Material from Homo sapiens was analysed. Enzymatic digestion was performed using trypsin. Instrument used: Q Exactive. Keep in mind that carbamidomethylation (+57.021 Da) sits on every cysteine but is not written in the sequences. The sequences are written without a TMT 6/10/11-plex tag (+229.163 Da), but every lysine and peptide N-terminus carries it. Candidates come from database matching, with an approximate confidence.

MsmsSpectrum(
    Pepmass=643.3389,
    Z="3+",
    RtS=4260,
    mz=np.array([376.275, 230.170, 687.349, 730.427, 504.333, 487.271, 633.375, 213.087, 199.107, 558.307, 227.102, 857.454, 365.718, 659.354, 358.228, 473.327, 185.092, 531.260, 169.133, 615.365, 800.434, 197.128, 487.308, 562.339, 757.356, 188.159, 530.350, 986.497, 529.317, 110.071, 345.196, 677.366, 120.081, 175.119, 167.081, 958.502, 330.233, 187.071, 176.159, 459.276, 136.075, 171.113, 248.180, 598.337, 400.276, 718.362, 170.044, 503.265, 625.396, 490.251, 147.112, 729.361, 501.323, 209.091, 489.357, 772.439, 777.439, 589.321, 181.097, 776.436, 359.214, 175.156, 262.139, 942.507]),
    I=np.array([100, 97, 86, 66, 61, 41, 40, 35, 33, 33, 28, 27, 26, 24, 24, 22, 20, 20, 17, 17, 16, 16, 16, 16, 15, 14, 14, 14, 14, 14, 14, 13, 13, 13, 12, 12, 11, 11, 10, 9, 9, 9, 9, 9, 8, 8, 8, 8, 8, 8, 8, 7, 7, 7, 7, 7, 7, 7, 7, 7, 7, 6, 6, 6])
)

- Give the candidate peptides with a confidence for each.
  QEAELGEPDPEQK (confidence 99%)

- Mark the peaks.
  376.275: y1 | 230.170: whole tag | 687.349: b4 | 730.427: y4 | 504.333: y2 | 487.271: b2 | 633.375: y3 | 213.087: internal-PD | 199.107: internal-EP-CO | 558.307: b3 | 227.102: internal-EP | 857.454: b6 | 365.718: y4^2 | 659.354: a4 | 358.228: b1 | 185.092: internal-PD-CO | 615.365: y3-H2O | 800.434: b5 | 487.308: y2-NH3 | 986.497: b7 | 958.502: a7 | 330.233: a1 | 187.071: internal-GE | 459.276: a2 | 171.113: internal-LG | 209.091: internal-EP-H2O | 772.439: a5 | 942.507: y6

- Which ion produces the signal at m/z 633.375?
  You are looking at y3 at m/z 633.375, which corresponds to the last 3 residues (EQK), charge 1+.